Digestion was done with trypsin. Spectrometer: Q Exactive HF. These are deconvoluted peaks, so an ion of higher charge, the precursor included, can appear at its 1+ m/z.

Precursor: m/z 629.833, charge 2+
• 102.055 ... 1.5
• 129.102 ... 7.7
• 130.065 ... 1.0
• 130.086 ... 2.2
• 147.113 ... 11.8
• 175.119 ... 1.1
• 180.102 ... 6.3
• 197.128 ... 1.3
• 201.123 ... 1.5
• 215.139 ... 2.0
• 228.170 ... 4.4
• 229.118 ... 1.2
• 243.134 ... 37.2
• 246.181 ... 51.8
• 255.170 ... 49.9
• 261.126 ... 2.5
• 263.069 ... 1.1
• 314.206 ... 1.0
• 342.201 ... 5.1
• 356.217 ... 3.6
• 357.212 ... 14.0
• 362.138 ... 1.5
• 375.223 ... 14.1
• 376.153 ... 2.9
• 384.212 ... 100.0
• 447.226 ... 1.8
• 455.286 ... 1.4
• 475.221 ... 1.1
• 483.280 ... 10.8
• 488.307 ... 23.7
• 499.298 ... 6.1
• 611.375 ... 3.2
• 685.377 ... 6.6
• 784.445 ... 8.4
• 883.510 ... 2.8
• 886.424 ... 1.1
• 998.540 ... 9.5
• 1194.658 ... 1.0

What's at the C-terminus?
Arginine, symbol R.

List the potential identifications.
IM[Oxidation]DVVWPGGIR
Estimated probability: 99%
Also possible: none

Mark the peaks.
175.119 = y1; 197.128 = b2-CH4SO; 261.126 = b2; 362.138 = internal M[Oxidation]DV; 376.153 = b3; 384.212 = y7-NH3²⁺; 447.226 = a4; 475.221 = b4; 499.298 = y5; 685.377 = y6; 784.445 = y7; 883.510 = y8; 998.540 = y9

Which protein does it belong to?
Ammonium transporter (amt1, A0A060HFT5), residues 469 to 479.